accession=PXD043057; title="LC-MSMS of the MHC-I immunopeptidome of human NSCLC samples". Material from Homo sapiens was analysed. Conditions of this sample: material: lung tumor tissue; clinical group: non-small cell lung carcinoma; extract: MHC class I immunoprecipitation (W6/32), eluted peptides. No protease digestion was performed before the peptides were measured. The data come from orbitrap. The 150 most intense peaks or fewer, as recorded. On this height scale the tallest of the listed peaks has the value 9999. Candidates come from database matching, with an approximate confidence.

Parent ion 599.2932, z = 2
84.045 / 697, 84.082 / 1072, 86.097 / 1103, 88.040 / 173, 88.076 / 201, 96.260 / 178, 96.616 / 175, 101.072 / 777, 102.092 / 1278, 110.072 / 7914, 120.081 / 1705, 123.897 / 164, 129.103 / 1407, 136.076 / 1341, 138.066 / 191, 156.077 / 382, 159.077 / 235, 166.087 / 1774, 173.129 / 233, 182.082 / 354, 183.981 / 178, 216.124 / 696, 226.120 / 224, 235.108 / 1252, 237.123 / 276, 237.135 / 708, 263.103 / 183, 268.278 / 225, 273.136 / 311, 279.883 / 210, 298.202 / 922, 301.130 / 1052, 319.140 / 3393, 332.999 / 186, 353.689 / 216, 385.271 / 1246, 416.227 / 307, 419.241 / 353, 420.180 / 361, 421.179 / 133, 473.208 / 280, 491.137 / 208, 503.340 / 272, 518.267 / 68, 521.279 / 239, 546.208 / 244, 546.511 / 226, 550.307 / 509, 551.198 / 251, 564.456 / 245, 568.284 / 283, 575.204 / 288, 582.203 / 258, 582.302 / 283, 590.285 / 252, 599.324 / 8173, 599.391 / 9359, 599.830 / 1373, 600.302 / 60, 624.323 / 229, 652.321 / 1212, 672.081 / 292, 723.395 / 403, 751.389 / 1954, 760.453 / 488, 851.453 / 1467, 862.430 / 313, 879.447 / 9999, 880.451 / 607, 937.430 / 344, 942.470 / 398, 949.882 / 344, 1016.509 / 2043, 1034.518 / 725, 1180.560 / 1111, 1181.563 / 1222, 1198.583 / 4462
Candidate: QRFGYVQHY, high, 90%
Modified residues: none
Molecular formula: C56H76N16O14
Monoisotopic mass: 1196.5727 Da
Explained intensity: 42%
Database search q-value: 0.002
Taxon: Homo sapiens
Observed mass: 1196.572 Da
Stretches of unproven order: Q1-Y5
Identified fragments: Imm-Q-NH3 (84.045); a1 (101.072); Imm-H (110.072); Imm-F (120.081); Imm-Y (136.076); y1 (182.082); y2-H2O (301.130); y2 (319.140); parent-H2O(2+) (590.285); a5 (624.323); b5 (652.321); a6 (723.395); b6 (751.389); a7 (851.453); b7 (879.447); b7 13C (880.451); b8 (1016.509)